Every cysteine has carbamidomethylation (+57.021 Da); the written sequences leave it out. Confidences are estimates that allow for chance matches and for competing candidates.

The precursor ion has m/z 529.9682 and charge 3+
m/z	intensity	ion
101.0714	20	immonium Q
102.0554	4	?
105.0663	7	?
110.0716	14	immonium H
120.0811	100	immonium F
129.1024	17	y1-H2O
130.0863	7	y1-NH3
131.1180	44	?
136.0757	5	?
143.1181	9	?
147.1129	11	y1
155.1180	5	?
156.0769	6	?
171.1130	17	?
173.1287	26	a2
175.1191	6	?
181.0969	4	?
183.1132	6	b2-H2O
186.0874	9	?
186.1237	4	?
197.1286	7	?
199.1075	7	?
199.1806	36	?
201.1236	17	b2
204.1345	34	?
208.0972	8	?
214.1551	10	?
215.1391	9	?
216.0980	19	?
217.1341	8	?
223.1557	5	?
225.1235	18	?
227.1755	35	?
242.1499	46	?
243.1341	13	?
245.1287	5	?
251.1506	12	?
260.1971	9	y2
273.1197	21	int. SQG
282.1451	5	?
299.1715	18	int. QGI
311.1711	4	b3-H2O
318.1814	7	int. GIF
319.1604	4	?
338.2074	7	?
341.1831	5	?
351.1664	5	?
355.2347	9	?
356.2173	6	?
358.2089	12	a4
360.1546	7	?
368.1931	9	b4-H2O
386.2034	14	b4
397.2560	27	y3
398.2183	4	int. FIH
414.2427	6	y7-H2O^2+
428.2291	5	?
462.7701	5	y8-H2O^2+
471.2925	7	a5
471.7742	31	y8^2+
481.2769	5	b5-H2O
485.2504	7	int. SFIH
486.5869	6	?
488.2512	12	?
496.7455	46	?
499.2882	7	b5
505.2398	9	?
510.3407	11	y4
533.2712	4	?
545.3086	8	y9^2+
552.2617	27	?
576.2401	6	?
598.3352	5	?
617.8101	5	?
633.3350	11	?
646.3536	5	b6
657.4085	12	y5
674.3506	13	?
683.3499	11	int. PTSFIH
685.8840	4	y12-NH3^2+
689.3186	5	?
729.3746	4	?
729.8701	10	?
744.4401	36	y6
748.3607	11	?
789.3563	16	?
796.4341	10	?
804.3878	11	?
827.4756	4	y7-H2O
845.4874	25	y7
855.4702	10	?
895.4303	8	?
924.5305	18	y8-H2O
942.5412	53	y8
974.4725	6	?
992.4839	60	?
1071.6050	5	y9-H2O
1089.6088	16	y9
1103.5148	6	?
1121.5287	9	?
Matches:
1. LSQGIFPTSFIHLK [99%]
PTMs: none
Elemental formula: C76H118N18O19
Calculated mass: 1586.8821 Da
Backbone bonds with an ion: 11 of 13
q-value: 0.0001
Source protein: Dedicator of cytokinesis protein 2 (Dock2, Q8C3J5)
Protein's organism: Mus musculus
Neutral mass: 1586.883 Da
Order taken from the database: L1-S2, Q3-G4
Another precursor seems to contribute: LQLLEPFDKWDGK (3+, m/z 530.28): 204.1345 (y2), 242.1499 (b2), 319.1604 (y3), 355.2347 (b3), 505.2398 (y4), 633.3350 (y5), 748.3607 (y6), 895.4303 (y7), 992.4839 (y8), 1121.5287 (y9)

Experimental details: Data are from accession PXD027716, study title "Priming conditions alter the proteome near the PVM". Organism(s): Mus musculus. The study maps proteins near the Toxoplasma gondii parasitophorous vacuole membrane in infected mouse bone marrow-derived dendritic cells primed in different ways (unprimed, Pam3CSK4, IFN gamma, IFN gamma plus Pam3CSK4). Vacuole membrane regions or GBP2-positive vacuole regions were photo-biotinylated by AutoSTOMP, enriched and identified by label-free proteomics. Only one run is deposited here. Enzymatic digestion was performed using trypsin. Spectra were recorded on Q Exactive HF using HCD fragmentation.